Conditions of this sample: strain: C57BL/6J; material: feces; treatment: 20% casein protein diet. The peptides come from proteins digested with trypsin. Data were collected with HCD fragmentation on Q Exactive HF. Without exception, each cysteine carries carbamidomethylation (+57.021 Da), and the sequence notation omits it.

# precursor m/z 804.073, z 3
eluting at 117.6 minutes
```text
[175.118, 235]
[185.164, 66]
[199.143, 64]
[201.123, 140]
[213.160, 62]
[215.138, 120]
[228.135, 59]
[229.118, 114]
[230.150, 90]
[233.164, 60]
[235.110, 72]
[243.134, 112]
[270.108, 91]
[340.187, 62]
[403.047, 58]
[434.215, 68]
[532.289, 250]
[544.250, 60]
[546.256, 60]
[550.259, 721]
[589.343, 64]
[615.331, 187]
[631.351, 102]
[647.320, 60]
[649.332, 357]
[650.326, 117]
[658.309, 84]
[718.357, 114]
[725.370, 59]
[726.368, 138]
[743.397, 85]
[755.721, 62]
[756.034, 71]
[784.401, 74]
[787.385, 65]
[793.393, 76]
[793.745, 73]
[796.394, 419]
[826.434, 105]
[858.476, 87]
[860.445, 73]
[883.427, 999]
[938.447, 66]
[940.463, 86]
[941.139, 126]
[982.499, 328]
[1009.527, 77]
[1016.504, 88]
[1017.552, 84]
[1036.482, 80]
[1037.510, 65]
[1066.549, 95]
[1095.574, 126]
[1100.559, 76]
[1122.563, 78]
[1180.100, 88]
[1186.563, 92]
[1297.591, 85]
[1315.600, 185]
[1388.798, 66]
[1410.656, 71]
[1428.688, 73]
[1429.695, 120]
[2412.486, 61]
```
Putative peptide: TKYPGDYLTFELVSFVPYDR (prob. 99%)
Formula: C115H164N24O33; Calculated monoisotopic mass: 2409.1893 Da; Explained intensity: 55%; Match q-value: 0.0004; Neutral mass: 2409.197 Da; Residues whose order the peaks leave open: T1-K2, Y3-L8, T9-F10, P17-D19
Identified fragments:
ion	m/z
y1	175.12
int(LV-CO)	185.16
int(LV)	213.16
int(LT)	215.14
b2	230.15
int(EL)	243.13
int(PGD)	270.11
int(PGDYL)	546.26
y4	550.26
y5	649.33
b11^2+	658.31
y13-H2O^2+	784.40
y6	796.39
y7	883.43
b8	938.45
y8	982.50
y9	1095.57
b10	1186.56
b11-H2O	1297.59
b11	1315.60
b12	1428.69
b12 iso1	1429.70